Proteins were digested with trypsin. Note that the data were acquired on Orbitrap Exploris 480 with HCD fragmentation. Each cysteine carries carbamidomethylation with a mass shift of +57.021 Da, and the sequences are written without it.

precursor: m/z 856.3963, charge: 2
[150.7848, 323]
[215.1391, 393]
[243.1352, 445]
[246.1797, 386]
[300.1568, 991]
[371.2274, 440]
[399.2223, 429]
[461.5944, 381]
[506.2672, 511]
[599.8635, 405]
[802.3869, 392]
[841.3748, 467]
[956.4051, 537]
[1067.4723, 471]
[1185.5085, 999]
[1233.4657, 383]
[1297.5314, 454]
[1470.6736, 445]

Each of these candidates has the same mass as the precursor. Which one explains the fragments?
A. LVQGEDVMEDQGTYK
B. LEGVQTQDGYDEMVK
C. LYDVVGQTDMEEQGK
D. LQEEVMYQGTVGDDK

B, which is LEGVQTQDGYDEMVK. Matches among the b and y ions: 1 for A, 8 for B, 0 for C and 0 for D.

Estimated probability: 0.99
Fragment assignments:
- 215.1391: a2
- 243.1352: b2
- 246.1797: y2
- 300.1568: b3
- 371.2274: a4
- 399.2223: b4
- 506.2672: y4
- 841.3748: y7
- 956.4051: y8
- 1185.5085: y10